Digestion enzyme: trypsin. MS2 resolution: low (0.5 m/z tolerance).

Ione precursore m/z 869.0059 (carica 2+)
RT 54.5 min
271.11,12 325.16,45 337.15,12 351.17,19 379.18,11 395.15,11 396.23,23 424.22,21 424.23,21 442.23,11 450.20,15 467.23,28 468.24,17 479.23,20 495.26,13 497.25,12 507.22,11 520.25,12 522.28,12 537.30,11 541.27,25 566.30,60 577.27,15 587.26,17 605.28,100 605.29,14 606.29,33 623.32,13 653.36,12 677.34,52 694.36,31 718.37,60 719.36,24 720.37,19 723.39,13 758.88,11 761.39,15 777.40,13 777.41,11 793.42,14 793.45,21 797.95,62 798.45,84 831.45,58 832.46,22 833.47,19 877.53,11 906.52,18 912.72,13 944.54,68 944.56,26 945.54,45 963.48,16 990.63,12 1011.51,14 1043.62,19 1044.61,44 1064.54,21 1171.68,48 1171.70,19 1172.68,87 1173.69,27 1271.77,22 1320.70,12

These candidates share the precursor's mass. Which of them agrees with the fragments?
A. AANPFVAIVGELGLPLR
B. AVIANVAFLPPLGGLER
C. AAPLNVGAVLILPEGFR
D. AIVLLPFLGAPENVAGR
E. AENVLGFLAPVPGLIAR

(C)
Matched b and y fragment ions: 2 for A, 2 for B, 16 for C, 3 for D and 3 for E.

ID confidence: 0.99
Matched peaks:
325.16  a4+
379.18  y3+
450.20  b5-NH3+
467.23  b5+
522.28  y9++
566.30  b6+
587.26  y5-H2O+
605.28  y5+
623.32  b7+
677.34  b8-NH3+
694.36  b8+
718.37  y6+
719.36  y6+ 13C
793.45  b9+
798.45  y15++
831.45  y7+
832.46  y7+ 13C
906.52  b10+
944.54  y8+
1043.62  y9+
1171.68  y11+